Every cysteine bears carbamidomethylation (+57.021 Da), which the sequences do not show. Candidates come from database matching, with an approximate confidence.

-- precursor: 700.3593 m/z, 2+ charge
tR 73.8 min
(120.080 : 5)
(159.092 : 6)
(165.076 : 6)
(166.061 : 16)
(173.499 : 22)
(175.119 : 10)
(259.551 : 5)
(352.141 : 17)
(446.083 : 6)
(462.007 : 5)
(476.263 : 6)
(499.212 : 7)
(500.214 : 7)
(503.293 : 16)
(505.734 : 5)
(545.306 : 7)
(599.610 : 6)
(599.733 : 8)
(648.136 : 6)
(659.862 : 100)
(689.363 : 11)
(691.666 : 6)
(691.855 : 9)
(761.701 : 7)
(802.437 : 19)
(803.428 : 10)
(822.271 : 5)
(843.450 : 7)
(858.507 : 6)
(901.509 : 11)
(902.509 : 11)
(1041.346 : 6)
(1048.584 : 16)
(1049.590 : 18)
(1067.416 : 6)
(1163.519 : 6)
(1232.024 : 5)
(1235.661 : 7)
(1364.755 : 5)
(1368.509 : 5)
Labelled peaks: 120.080 [immonium F], 159.092 [immonium W], 166.061 [b1], 175.119 [y1], 352.141 [b2], 499.212 [b3], 503.293 [y4], 689.363 [y6], 691.855 [prec-NH3++], 802.437 [y7], 901.509 [y8], 902.509 [y8 13C], 1048.584 [y9], 1049.590 [y9 13C]
Candidates, best first: {"(+27.99)-HWFVLADQSLR": "probable"}
Modified residues: formylation on the N-terminus | Elemental formula: C65H94N18O17 | Calculated monoisotopic mass: 1398.7044 Da | Error: -0.3 ppm | Explained intensity: 39% | Bond coverage: 7 of 10 | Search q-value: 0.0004 | Neutral mass: 1398.704 Da

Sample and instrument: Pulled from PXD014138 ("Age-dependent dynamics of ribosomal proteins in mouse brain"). The sample under study is from Mus musculus. Sample details: strain: CD-1 IGS. The protease used was trypsin. Spectra from Orbitrap Fusion.